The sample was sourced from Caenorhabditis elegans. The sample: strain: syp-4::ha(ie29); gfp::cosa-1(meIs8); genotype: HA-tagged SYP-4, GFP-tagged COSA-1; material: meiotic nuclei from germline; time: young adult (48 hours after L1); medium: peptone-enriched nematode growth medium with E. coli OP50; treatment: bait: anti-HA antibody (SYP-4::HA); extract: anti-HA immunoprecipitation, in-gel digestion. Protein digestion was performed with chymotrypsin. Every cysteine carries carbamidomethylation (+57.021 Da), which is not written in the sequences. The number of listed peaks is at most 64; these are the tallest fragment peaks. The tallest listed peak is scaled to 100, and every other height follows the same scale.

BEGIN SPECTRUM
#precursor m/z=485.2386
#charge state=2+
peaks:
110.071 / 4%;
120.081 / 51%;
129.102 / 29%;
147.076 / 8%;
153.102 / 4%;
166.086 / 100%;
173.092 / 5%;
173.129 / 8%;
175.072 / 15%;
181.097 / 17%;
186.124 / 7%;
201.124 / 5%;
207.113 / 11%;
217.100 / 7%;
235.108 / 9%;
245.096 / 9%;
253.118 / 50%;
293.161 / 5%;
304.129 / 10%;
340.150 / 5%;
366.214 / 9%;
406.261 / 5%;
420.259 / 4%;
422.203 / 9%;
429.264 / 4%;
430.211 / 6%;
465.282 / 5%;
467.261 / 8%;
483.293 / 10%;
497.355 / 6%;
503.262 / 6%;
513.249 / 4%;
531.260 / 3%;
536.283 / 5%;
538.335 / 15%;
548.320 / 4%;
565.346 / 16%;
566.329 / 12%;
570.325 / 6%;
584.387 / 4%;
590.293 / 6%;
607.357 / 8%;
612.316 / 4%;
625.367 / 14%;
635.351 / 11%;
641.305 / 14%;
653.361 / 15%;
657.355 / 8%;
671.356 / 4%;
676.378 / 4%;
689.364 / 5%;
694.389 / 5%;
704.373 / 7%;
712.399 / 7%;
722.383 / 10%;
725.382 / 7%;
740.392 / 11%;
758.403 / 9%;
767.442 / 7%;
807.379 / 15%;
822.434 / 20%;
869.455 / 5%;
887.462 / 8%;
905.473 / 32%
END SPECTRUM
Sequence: M[Oxidation]PGKTVSSF - near certain
Modified residues: oxidation on M1
Calculated mass: 968.4637 Da
Precursor error: -1.1 ppm
Intensity explained: 50%
Backbone bonds with an ion: 7 of 8
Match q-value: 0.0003
Protein's organism: Caenorhabditis elegans
Neutral mass: 968.463 Da
Order not shown by the fragments: G3-K4
Fragment assignments: imm. F (120.081) | y1 (166.086) | b2-CH4SO (181.097) | a2 (217.100) | y2-H2O (235.108) | b2 (245.096) | y2 (253.118) | y3 (340.150) | b4-CH4SO (366.214) | b4 (430.211) | b5-CH4SO (467.261) | int. PGKTV (483.293) | a5 (503.262) | b5-H2O (513.249) | b5 (531.260) | b6-CH4SO (566.329) | int. PGKTVS (570.325) | b6-H2O (612.316) | b7-CH4SO (653.361) | y7 (725.382) | b8-CH4SO (740.392) | y8 (822.434)